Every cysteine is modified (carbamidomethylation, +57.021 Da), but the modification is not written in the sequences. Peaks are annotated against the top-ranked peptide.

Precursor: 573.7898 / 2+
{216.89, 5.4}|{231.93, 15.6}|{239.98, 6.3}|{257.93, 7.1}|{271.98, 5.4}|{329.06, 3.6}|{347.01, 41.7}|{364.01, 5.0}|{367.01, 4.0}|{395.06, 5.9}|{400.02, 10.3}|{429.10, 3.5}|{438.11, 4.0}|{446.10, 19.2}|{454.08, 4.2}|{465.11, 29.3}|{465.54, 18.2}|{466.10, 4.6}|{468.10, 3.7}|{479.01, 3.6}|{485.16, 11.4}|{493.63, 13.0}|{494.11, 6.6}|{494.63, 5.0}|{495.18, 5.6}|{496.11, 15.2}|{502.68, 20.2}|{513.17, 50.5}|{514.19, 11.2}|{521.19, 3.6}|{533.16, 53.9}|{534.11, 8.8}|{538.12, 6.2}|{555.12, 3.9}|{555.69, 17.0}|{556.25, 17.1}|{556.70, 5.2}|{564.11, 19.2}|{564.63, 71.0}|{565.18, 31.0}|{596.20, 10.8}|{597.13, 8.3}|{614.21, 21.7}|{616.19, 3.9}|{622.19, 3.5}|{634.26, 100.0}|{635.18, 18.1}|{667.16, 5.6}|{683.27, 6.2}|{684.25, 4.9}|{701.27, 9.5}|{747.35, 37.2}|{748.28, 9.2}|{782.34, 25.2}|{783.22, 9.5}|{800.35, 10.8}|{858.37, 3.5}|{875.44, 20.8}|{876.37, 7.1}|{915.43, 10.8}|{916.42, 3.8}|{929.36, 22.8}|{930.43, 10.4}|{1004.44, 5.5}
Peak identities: 231.93 is y2 | 347.01 is y3 | 446.10 is y4 | 533.16 is y5 | 634.26 is y6 | 747.35 is y7 | 875.44 is y8 | 438.11 is y8^2 | 1004.44 is y9 | 502.68 is y9^2 | 271.98 is b3 | 400.02 is b4 | 513.17 is b5 | 614.21 is b6 | 701.27 is b7 | 800.35 is b8 | 915.43 is b9 | 329.06 is y3-H2O | 616.19 is y6-H2O | 858.37 is y8-NH3 | 496.11 is b5-NH3 | 596.20 is b6-H2O | 683.27 is b7-H2O | 782.34 is b8-H2O | 485.16 is a5 | 564.63 is p-H2O^2 | 514.19 is b5 13C | 534.11 is y5 13C | 635.18 is y6 13C | 748.28 is y7 13C | 783.22 is b8-H2O 13C | 876.37 is y8 13C | 916.42 is b9 13C
Suggested sequence: AAEQLTSVDGR
Match probability: 0.99
Other contenders: nothing close
Modified residues: none | Elemental formula: C46H79N15O19 | Theoretical neutral mass: 1145.5677 Da | Precursor error: -2.3 ppm | Matched intensity: 69% | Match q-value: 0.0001 | Precursor neutral mass: 1145.565 Da | Stretches of unproven order: G10-R11

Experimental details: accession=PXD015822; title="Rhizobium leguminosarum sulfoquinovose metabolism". Origin (species): Rhizobium cf. leguminosarum. Sample conditions: material: whole cell lysate; treatment: sulfoquinovose. Digestion enzyme: trypsin. Note that the data were acquired on LTQ Orbitrap Elite with CID fragmentation. Low-resolution MS/MS; allow 0.5 m/z on fragment masses.